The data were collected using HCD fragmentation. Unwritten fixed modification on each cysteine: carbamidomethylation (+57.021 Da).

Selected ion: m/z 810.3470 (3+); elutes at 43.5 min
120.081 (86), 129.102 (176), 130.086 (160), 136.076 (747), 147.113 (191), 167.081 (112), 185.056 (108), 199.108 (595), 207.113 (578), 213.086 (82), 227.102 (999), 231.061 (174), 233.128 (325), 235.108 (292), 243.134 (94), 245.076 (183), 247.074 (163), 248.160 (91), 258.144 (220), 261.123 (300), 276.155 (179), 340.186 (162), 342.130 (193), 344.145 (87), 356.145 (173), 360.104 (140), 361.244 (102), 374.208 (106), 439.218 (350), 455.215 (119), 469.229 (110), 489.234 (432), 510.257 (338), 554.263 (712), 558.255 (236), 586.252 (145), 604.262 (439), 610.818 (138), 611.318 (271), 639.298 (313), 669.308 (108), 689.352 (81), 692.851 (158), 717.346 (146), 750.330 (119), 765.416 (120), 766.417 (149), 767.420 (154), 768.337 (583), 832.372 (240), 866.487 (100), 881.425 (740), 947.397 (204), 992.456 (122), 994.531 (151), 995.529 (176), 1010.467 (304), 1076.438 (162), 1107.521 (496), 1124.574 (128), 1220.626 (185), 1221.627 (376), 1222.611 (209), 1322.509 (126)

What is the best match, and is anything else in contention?
PYLDDIDDEMDPEIEEAYEK (99%)

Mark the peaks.
147.113: y1
276.155: y2
439.218: y3
510.257: y4
639.298: y5
768.337: y6
881.425: y7
1010.467: y8
1107.521: y9
554.263: y9++
261.123: b2
374.208: b3
489.234: b4
604.262: b5
717.346: b6
832.372: b7
947.397: b8
1076.438: b9
1322.509: b11
129.102: y1-H2O
130.086: y1-NH3
258.144: y2-H2O
750.330: y6-H2O
992.456: y8-H2O
586.252: b5-H2O
233.128: a2
689.352: a6
199.108: internal PE-CO
207.113: internal AY-CO
213.086: internal DP
227.102: internal PE
231.061: internal DD
235.108: internal AY
243.134: internal EI
245.076: internal DE
247.074: internal MD
340.186: internal PEI
342.130: internal DPE
344.145: internal LDD
360.104: internal DDE
455.215: internal DPEI
469.229: internal PEIE
669.308: internal PEIEEA
136.076: imm Y